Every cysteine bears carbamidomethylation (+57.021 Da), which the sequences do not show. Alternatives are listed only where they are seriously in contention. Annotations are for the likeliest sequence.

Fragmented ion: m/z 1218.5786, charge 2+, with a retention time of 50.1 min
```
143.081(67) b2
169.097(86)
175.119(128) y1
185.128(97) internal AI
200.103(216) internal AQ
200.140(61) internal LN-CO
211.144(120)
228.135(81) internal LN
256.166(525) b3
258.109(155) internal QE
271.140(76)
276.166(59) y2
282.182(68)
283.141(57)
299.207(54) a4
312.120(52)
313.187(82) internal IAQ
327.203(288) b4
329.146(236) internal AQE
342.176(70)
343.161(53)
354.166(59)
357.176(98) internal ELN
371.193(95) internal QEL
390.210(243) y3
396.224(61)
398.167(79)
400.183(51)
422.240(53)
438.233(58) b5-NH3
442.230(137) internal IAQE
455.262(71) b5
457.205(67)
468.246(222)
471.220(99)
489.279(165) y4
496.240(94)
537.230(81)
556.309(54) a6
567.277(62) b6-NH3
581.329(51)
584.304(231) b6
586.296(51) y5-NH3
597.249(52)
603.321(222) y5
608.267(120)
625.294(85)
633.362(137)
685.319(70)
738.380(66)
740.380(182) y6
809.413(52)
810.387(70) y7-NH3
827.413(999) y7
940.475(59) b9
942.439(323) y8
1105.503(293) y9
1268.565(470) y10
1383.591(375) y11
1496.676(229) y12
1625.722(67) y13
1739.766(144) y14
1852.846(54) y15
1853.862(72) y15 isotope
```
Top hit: AAIAQELNELDYYDSHNVNTR - 99%
Mods: none
Elemental formula: C104H158N30O38
Calculated monoisotopic mass: 2435.1353 Da
Protein's organism: Homo sapiens
Neutral mass: 2435.143 Da
Order not fixed by the main ion series: none

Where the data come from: Source species: Homo sapiens. The peptide ions were fragmented by HCD.